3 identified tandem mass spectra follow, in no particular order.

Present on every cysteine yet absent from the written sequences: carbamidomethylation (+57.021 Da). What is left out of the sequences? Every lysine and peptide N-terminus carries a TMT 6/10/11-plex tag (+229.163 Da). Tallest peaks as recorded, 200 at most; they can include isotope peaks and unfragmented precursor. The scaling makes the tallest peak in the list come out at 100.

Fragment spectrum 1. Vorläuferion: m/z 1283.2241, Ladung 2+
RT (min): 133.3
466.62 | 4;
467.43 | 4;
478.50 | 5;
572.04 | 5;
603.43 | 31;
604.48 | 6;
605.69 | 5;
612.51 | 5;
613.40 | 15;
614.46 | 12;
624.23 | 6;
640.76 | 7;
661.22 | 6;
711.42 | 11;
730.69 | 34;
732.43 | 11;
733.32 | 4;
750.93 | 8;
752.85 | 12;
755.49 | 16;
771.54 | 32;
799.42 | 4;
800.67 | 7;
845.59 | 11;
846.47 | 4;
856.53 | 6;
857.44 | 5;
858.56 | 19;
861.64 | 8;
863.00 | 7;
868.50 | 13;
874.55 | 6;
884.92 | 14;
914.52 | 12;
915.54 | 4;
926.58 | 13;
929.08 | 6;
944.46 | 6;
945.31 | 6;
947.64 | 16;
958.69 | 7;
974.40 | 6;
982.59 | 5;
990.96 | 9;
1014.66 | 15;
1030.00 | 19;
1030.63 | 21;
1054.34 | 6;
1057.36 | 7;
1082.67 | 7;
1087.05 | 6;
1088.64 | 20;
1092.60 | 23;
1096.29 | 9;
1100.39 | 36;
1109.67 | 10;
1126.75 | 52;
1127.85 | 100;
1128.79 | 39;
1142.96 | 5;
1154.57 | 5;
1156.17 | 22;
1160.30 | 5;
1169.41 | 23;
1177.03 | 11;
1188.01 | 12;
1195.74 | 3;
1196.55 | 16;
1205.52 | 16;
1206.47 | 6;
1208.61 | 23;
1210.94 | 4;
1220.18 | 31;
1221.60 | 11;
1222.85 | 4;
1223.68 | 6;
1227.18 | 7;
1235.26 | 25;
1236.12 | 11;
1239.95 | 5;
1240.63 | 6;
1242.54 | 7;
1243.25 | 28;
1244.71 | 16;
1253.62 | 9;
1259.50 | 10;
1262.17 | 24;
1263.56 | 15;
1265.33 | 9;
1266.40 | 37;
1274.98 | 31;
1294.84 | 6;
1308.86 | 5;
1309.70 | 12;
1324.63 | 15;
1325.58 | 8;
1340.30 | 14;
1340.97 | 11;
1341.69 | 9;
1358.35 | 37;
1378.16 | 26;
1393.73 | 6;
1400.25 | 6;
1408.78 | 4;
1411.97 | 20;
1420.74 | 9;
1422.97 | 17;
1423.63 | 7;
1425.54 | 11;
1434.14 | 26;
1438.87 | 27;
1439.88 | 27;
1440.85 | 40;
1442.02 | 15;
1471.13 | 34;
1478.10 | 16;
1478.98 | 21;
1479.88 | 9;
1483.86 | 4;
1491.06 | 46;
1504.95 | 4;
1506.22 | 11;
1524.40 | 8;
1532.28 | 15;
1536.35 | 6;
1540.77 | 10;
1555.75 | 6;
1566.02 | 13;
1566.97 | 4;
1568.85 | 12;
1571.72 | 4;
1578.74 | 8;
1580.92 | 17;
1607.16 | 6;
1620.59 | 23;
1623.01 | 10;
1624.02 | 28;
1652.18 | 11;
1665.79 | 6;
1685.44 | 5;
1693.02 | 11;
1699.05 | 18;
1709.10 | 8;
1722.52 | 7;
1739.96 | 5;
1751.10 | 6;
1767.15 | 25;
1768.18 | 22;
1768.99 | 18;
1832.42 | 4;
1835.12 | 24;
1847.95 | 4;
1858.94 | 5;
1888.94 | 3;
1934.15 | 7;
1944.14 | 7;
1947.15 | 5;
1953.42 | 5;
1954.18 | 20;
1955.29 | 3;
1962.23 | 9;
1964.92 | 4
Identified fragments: 603.43 y3, 604.48 y3 isotope, 613.40 b3, 730.69 y11-H2O^2, 732.43 y4, 733.32 y4 isotope, 771.54 a4, 799.42 b4, 845.59 y5, 846.47 y5 isotope, 856.53 b5, 958.69 y6, 982.59 b7-H2O, 1109.67 y8-NH3, 1126.75 y8, 1222.85 y9-NH3, 1239.95 y9, 1340.97 y10, 1420.74 b11-H2O, 1438.87 b11, 1439.88 b11 isotope, 1478.10 y11, 1709.10 y14, 1944.14 b16-H2O, 1962.23 b16
Best hit: HVFWGSGSHTLPALLENLK as its M+1 isotope (90%)
Organism: Homo sapiens

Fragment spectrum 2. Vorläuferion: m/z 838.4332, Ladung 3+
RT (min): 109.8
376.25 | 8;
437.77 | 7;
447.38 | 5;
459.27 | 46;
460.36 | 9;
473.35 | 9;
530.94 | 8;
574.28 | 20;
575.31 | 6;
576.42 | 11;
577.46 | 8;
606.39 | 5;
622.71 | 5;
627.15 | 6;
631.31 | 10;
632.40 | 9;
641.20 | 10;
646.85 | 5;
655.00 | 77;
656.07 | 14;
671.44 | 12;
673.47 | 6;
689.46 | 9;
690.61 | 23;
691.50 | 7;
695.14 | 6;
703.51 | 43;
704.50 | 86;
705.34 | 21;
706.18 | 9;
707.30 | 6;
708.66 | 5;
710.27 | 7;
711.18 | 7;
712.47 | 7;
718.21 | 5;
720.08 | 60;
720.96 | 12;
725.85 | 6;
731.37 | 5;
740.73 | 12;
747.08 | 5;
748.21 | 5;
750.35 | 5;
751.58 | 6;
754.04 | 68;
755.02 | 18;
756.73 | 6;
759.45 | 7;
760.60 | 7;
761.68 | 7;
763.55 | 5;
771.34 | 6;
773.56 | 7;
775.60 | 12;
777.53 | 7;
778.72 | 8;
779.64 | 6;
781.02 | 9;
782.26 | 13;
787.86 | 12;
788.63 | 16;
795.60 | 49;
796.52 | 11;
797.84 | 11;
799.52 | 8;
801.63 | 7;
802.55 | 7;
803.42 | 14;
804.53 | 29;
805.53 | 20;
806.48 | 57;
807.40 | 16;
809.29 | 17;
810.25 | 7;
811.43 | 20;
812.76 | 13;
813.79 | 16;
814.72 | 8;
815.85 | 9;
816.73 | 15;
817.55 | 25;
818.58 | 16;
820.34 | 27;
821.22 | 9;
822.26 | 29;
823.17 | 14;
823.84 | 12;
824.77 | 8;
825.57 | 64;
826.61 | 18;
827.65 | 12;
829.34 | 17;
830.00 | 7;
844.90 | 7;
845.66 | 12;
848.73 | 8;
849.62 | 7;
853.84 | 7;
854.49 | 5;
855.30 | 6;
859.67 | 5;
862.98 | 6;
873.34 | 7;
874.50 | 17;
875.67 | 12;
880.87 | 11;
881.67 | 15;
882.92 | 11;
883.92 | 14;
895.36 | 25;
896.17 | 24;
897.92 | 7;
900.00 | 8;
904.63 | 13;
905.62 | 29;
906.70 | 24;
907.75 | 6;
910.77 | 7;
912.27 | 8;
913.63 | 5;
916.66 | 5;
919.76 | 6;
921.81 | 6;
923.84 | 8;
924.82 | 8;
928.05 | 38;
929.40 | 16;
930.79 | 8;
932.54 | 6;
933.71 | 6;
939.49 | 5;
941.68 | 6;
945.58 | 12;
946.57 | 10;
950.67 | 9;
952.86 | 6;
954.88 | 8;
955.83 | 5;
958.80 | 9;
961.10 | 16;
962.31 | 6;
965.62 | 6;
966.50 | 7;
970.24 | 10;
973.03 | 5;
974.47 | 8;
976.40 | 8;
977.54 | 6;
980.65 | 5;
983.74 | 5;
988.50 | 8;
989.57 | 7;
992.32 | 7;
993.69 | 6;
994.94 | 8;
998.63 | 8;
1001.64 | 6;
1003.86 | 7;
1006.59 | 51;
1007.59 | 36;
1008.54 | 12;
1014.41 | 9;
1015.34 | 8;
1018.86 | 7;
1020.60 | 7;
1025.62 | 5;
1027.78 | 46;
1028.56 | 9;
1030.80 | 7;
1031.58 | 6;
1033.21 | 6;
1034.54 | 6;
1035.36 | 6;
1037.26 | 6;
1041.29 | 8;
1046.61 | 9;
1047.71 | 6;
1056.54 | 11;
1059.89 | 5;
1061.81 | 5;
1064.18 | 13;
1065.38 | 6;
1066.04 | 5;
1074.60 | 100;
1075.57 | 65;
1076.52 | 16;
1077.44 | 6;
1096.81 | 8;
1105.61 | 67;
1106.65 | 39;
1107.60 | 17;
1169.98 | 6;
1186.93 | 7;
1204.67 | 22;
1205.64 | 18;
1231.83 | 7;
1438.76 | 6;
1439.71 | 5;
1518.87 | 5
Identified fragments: 459.27 y5, 460.36 y5 isotope, 574.28 y6, 575.31 y6 isotope, 576.42 b3, 655.00 b10^2, 671.44 y13^2 or b4-H2O, 689.46 b4, 704.50 b11^2, 720.08 y14^2, 754.04 b12^2, 795.60 b13-H2O^2, 803.42 b5, 804.53 b13^2, 806.48 y8, 807.40 y8 isotope, 874.50 b6, 875.67 b6 isotope, 904.63 b15^2, 905.62 y9, 945.58 b7, 970.24 b16^2, 1006.59 y10, 1007.59 y10 isotope, 1027.78 b17^2, 1046.61 a8, 1074.60 b8, 1075.57 b8 isotope, 1096.81 b19-H2O^2, 1105.61 y11 or b19^2, 1204.67 y12, 1205.64 y12 isotope, 1438.76 y14, 1439.71 y14 isotope
Best hit: MNTINAAEPHVVTVTMN(+0.98)GVAGR as its M+1 isotope (90%)
Organism: Homo sapiens

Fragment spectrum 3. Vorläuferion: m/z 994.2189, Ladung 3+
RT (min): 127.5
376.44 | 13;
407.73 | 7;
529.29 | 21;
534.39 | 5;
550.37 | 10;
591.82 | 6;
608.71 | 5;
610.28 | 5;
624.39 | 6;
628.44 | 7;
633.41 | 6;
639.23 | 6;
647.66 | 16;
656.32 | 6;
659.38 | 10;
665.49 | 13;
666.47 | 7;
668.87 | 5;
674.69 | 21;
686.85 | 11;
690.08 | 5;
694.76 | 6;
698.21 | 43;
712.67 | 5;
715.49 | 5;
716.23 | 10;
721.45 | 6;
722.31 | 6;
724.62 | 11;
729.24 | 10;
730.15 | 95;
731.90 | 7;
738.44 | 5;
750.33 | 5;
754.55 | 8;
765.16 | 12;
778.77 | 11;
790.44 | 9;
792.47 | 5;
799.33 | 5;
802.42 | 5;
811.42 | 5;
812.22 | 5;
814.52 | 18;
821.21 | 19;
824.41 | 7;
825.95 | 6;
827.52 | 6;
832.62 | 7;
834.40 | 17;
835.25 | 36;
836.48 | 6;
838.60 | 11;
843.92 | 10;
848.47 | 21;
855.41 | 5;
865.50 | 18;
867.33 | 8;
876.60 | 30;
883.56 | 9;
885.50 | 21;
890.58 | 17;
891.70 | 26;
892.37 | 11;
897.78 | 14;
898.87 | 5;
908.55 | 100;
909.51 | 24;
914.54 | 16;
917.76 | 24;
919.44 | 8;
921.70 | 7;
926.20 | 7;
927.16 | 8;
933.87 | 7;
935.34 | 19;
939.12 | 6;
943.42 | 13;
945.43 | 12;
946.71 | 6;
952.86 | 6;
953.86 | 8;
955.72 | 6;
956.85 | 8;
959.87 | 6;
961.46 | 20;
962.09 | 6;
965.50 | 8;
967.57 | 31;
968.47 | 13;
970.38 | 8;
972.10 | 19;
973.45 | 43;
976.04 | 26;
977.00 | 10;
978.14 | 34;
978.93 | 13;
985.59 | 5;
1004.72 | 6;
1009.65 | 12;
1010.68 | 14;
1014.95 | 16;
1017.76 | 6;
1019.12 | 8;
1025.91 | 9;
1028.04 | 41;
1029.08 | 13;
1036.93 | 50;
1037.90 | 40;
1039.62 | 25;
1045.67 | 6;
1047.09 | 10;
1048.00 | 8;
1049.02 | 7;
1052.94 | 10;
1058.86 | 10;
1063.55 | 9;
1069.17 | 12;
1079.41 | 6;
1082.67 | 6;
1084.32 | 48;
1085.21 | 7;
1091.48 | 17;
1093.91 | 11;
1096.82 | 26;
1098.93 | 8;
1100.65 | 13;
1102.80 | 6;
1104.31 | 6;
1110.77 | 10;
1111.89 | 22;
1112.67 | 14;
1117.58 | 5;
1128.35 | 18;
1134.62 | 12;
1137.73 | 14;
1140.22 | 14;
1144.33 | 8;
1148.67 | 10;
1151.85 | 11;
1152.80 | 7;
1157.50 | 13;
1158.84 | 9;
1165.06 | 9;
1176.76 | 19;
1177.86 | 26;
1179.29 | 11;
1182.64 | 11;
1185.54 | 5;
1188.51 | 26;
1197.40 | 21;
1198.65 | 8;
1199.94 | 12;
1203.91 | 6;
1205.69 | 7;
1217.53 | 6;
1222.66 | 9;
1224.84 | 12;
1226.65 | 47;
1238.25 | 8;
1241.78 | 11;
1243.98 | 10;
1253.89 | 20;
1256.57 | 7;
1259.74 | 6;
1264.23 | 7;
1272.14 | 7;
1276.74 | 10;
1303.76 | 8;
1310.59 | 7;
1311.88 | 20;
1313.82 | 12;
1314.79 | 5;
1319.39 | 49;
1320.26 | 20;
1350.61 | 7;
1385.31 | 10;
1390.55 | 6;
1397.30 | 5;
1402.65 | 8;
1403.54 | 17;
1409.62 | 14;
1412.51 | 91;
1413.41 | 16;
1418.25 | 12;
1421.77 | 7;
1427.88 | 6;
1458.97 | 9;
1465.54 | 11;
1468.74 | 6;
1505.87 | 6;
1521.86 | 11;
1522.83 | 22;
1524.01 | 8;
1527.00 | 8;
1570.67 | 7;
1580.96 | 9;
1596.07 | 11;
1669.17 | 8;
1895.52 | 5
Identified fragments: 376.44 y1, 529.29 b3, 550.37 y3, 628.44 b4, 665.49 b8^2, 730.15 b9^2, 811.42 y5, 814.52 b5, 835.25 b11^2, 885.50 b6, 908.55 y6, 909.51 y6 isotope, 1004.72 y14^2, 1009.65 y7, 1028.04 b15-H2O^2 or b15-NH3^2, 1036.93 b15^2, 1110.77 y8, 1158.84 b17^2, 1176.76 y17^2, 1226.65 y18^2, 1311.88 b8-H2O or y10, 1319.39 y20^2, 1458.97 b9, 1521.86 y12, 1669.17 b11
Best hit: IGEVWASKEPINSTTPFNSSK as its M+1 isotope (98%)
Organism: Homo sapiens

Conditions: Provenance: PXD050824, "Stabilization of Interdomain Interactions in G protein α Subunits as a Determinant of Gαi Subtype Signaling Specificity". Sample from Homo sapiens. Proximity-labeling proteomics compared the interaction partners of the closely related G protein subunits Gαi1 and Gαi2 to explain why Gαi1 engages targets such as PDZ-RhoGEF more strongly. Labeled proteins were digested on bead, multiplexed with TMT 11-plex and fractionated, so each run mixes all conditions. Proteolytic enzyme: trypsin. Data were collected with CID fragmentation on Orbitrap Fusion. Fragment tolerance: 0.5 m/z.